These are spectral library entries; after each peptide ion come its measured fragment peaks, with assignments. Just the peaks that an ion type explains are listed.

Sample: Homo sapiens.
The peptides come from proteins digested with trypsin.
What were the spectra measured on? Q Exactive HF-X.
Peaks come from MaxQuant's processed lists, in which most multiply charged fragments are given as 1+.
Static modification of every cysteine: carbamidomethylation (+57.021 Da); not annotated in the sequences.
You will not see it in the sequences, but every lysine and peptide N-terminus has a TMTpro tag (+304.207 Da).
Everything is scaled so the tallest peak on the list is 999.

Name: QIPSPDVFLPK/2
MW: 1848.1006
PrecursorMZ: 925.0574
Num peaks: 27
120.081 58 Imm-F
185.092 30 int PS
213.087 47 int PD
305.214 144 intact tag
312.155 80 int PDV
397.172 53 int PSPD
405.278 104 a1+
433.274 859 b1+
451.320 166 y1+
459.224 50 int PDVF
496.241 52 int PSPDV
518.363 165 a2+
546.358 568 b2+
548.374 999 y2+
643.309 66 int PSPDVF
661.458 146 y3+
702.447 30 a4+
730.443 118 b4+
808.526 77 y4+
907.594 45 y5+
942.523 128 b6+
1041.592 72 b7+
1119.676 66 y7+
1188.659 117 b8+
1301.745 58 b9+
1303.759 123 y9+
1849.112 55 prec+
Assignment confidence: 99%

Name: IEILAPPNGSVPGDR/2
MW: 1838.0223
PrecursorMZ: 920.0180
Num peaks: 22
175.119 625 y1+
305.214 327 intact tag
366.177 92 int PPNG
390.304 382 a1+
418.299 638 b1+
427.194 288 y4-NH3+
444.221 609 y4+
453.210 177 int PPNGS
519.347 85 a2+
547.342 999 b2+
552.278 324 int PPNGSV
632.431 177 a3+
660.426 724 b3+
687.343 123 y7+
745.516 87 a4+
773.510 759 b4+
844.548 707 b5+
978.468 173 y10-NH3+
979.468 205 y10-NH3+ isotope
995.491 591 y10+
1066.528 638 y11+
1179.613 487 y12+
Assignment confidence: 99%

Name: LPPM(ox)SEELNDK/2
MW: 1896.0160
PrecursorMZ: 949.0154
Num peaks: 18
305.214 299 intact tag
390.304 449 a1+
418.299 943 b1+
451.320 255 y1+
515.352 32 b2+
566.348 100 y2+
680.391 138 y3+
687.266 30 int PPM(ox)SEE
793.476 103 y4+
922.518 73 y5+
1051.561 43 y6+
1138.594 71 y7+
1221.634 53 y8-CH4SO+
1318.686 160 y9-CH4SO+
1382.681 44 y9+
1415.736 999 y10-CH4SO+
1461.722 32 y10-H2O+
1479.734 295 y10+
Assignment confidence: 99%